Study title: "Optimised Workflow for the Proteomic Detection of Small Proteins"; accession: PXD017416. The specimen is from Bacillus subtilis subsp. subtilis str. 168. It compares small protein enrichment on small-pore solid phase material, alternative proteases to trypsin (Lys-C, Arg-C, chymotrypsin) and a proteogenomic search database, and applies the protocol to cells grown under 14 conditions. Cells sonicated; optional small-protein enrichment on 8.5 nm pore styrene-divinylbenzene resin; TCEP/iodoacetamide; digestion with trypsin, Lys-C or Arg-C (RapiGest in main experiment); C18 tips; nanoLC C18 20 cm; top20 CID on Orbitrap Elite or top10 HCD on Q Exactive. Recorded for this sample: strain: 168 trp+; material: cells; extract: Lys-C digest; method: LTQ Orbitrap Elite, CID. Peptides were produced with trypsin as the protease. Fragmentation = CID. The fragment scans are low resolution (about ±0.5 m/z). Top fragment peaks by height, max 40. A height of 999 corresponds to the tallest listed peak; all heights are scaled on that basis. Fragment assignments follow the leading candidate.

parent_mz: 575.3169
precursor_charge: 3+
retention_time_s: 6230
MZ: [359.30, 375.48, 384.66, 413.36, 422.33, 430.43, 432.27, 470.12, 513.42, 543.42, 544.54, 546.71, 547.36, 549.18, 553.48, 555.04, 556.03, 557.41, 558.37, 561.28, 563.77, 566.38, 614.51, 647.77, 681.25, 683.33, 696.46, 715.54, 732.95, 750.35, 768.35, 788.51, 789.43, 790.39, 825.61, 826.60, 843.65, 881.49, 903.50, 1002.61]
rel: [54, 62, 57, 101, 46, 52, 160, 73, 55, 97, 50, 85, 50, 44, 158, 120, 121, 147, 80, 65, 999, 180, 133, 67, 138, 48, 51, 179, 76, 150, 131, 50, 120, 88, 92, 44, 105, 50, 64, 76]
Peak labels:
y7	715.54
b8-H2O^2	432.27
b7-H2O	750.35
b6	681.25
y6	614.51
b7	768.35
b10^2	556.03
b15^2	789.43
y8	843.65
y4-NH3 or y8-H2O^2	413.36
y5	543.42
y8-H2O	825.61
b10-H2O^2	546.71
b14^2	732.95
b12^2	647.77
y10-H2O^2	513.42
y3	359.30
y4	430.43
y15-H2O^2	788.51
b8	881.49
b13^2	683.33
y8^2	422.33
y8-H2O isotope	826.60
Leading candidate: [Carbamyl]-SAEHNVSLQTALAVIK
Estimated probability: 75%